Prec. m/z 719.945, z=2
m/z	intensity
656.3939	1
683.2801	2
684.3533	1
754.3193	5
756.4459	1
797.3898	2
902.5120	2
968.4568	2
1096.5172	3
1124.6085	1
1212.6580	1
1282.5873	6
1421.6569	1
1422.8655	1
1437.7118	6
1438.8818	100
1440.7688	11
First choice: KPLVVFVLGGPGAGK (toss-up, 60%)
Peak identities: y10 = 902.5120, precursor = 1438.8818

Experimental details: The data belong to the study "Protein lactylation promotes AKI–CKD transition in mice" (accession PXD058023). Species of origin: Mus musculus. Conditions of this sample: material: kidney. For digestion, trypsin was used. Which instrument? timsTOF Pro. Fragment m/z values are singly charged equivalents where a charge could be assigned, and as recorded otherwise.